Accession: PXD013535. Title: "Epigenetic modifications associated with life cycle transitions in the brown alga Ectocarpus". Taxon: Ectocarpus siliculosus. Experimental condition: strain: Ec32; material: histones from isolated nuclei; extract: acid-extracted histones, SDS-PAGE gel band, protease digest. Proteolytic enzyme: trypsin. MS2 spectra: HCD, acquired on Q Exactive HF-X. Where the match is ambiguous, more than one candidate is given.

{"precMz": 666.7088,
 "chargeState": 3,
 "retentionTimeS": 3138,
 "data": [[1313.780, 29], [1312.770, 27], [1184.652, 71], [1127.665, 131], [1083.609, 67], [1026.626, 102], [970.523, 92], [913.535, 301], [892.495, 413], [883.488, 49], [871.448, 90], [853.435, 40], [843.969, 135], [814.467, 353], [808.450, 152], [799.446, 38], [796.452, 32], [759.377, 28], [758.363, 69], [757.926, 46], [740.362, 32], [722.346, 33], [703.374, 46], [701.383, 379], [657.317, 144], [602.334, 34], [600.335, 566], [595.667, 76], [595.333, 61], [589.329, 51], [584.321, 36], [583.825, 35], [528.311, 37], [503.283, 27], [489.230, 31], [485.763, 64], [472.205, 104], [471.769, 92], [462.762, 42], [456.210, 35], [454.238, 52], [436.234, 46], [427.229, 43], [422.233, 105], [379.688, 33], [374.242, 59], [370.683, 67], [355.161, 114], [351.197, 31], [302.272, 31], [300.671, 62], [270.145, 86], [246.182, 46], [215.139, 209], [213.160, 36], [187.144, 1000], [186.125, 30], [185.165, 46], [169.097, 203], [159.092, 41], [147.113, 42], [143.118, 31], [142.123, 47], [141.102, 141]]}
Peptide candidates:
1) TIPATSDGKTIVLTPEQVK [0.99]
Modifications: none | Molecular formula: C88H152N22O30 | Theoretical neutral mass: 1997.1045 Da | Precursor error: +0.0 ppm | Cleavages seen: 14 of 18 | Protein match: Photosystem II extrinsic protein V (psbV, D1J771) | Residues: 33-51 | Organism: Ectocarpus siliculosus | Order not shown by the fragments: T1-I2, S6-K9
Interpreted peaks: 141.102 (internal PA-CO); 147.113 (y1); 169.097 (internal PA); 185.165 (internal IV-CO); 186.125 (internal GK); 187.144 (a2); 213.160 (internal IV); 215.139 (b2); 246.182 (y2); 270.145 (internal PAT); 300.671 (y5^2+); 351.197 (y6^2+); 355.161 (internal PEQ); 374.242 (y3); 427.229 (b9-H2O^2+); 436.234 (b9^2+); 456.210 (internal TPEQ); 472.205 (internal PATSD); 503.283 (y4); 583.825 (b12-H2O^2+); 584.321 (b12-NH3^2+); 595.333 (y17^3+); 595.667 (y17^3+ 13C); 600.335 (y5); 701.383 (y6); 757.926 (y14^2+); 796.452 (y7-H2O); 799.446 (y15-H2O^2+); 808.450 (y15^2+); 814.467 (y7); 843.969 (y16^2+); 853.435 (b9-H2O); 871.448 (b9); 883.488 (y17-H2O^2+); 892.495 (y17^2+); 913.535 (y8); 1026.626 (y9); 1127.665 (y10); 1184.652 (b12)